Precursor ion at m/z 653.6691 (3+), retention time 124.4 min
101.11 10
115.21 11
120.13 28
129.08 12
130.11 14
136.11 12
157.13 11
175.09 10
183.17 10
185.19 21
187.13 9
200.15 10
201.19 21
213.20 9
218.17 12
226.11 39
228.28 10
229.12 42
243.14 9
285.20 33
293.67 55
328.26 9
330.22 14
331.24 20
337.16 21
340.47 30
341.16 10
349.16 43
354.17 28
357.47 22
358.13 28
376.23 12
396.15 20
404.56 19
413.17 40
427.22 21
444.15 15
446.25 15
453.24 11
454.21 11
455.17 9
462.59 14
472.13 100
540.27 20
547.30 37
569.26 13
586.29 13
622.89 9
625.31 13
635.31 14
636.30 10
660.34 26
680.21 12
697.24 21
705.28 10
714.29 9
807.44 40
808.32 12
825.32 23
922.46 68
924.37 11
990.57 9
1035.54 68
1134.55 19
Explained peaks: 218.17 [y2], 331.24 [y3], 446.25 [y4], 547.30 [y5], 660.34 [y6], 807.44 [y7], 922.46 [y8], 1035.54 [y9], 229.12 [b2], 358.13 [b3], 472.13 [b4], 569.26 [b5], 285.20 [b5++], 697.24 [b6], 349.16 [b6++], 825.32 [b7], 413.17 [b7++], 924.37 [b8], 462.59 [b8++], 129.08 [y1-H2O], 200.15 [y2-H2O], 680.21 [b6-NH3], 330.22 [a3], 444.15 [a4], 130.11 [a1 or y1-NH3], 1134.55 [y10 or b10-H2O], 120.13 [immonium F]
What it could be:
* [Delta:H(2)C(2)]-MAENPQQVLDFLTDLAK, probability 50%
* other, probability 50%
Observed mass: 1957.985 Da

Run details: The sample was taken from Salmonella phage SPN3US. The sample: material: cells; medium: M9CA medium with glucose. The peptides result from digestion with trypsin. The instrument used was Orbitrap Fusion Lumos. The fragment scans are low resolution (about ±0.5 m/z).